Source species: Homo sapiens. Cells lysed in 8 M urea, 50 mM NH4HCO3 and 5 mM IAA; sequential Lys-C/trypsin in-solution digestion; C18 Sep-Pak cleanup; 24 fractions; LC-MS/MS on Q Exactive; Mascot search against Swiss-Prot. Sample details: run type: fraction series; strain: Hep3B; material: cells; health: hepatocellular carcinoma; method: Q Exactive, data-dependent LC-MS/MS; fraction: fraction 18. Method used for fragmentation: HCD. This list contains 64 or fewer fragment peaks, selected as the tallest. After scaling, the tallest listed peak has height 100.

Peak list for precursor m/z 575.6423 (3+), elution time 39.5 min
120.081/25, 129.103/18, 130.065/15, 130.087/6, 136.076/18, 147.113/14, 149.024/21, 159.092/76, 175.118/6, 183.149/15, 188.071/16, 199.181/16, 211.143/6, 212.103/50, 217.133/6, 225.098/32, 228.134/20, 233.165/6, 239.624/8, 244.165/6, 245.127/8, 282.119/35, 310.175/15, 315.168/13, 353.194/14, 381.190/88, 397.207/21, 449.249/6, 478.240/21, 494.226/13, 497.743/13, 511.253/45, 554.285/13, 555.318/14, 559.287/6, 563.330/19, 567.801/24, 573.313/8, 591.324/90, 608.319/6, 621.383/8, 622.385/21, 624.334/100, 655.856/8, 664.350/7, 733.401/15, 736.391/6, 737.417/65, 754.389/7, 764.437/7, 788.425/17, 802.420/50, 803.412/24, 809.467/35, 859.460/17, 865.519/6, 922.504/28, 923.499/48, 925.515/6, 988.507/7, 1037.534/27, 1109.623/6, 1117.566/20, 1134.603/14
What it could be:
#1 SHGVPLPNWLINSYK (almost certain)
Modified residues: none; Share of listed intensity explained: 73%; Source protein: Nuclear pore complex protein Nup160 (NUP160, Q12769); Observed mass: 1723.905 Da; Order not shown by the fragments: S1-H2
Peak annotations:
| m/z | ion |
|---|---|
| 147.113 | y1+ |
| 310.175 | y2+ |
| 397.207 | y3+ |
| 511.253 | y4+ |
| 624.334 | y5+ |
| 737.417 | y6+ |
| 923.499 | y7+ |
| 1037.534 | y8+ |
| 1134.603 | y9+ |
| 567.801 | y9++ |
| 225.098 | b2+ |
| 282.119 | b3+ |
| 381.190 | b4+ |
| 478.240 | b5+ |
| 239.624 | b5++ |
| 591.324 | b6+ |
| 802.420 | b8+ |
| 988.507 | b9+ |
| 129.103 | y1-H2O+ |
| 130.087 | y1-NH3+ |
| 494.226 | y4-NH3+ |
| 1117.566 | y9-NH3+ |
| 559.287 | y9-NH3++ |
| 664.350 | y11-NH3++ |
| 573.313 | b6-H2O+ |
| 655.856 | b12-H2O++ |
| 353.194 | a4+ |
| 563.330 | a6+ |
| 183.149 | int. PL-CO |
| 211.143 | int. PL |
| 212.103 | int. PN |
| 228.134 | int. IN |
| 315.168 | int. INS |
| 608.319 | int. PLPNW |
| 136.076 | Y immonium |
| 159.092 | W immonium |